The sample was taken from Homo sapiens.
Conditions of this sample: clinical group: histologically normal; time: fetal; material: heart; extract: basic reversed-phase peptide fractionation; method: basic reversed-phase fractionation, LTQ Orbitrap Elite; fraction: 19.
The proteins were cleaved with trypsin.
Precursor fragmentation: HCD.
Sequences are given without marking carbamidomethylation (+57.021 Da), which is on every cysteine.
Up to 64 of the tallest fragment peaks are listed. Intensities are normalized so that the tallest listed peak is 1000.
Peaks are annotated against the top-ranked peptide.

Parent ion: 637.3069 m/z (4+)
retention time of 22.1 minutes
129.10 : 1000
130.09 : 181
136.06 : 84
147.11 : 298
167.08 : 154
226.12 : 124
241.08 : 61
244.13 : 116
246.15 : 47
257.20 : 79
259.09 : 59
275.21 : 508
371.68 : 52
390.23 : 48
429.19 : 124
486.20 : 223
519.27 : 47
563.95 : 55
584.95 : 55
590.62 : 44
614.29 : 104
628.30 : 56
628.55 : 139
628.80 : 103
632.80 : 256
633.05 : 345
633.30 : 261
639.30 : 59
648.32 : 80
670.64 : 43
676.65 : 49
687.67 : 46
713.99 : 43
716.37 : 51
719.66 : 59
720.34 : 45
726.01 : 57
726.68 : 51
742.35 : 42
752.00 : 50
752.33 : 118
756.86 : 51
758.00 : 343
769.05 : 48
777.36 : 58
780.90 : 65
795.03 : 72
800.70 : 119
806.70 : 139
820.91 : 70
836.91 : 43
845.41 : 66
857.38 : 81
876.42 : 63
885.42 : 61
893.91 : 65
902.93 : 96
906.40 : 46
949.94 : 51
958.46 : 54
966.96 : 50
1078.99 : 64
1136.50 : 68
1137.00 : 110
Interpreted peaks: {"147.11": "y1", "275.21": "y2", "390.23": "y3", "519.27": "y4", "648.32": "y5", "777.36": "y6", "906.40": "y7", "716.37": "y11++", "780.90": "y12++", "845.41": "y13++", "563.95": "y13+++", "902.93": "y14++", "966.96": "y15++", "687.67": "y16+++", "726.01": "y17+++", "486.20": "b4", "614.29": "b5", "742.35": "b6", "371.68": "b6++", "857.38": "b7", "429.19": "b7++", "756.86": "b12++", "820.91": "b13++", "885.42": "b14++", "590.62": "b14+++", "949.94": "b15++", "676.65": "b16+++", "1078.99": "b17++", "719.66": "b17+++", "1136.50": "b18++", "758.00": "b18+++", "800.70": "b19+++", "129.10": "y1-H2O", "130.09": "y1-NH3", "257.20": "y2-H2O", "836.91": "y13-NH3++", "876.42": "b14-H2O++", "632.80": "precursor-H2O++++", "633.05": "precursor-NH3++++", "241.08": "int EE-H2O", "244.13": "int KD", "259.09": "int EE", "633.30": "precursor-NH3++++ iso1", "1137.00": "b18++ iso1"}
Candidate: [Gln->pyro-Glu]-QMKDKQDEEQRLKEEEEDKK
Reliability: very high
Formula: C104H172N30O42S
Explained intensity: 79%
Backbone bonds with an ion: 15 of 19
Protein match: Calreticulin (CALR, P27797)
Species: Homo sapiens
Stretches of unproven order: Q1-K3, Q10-L12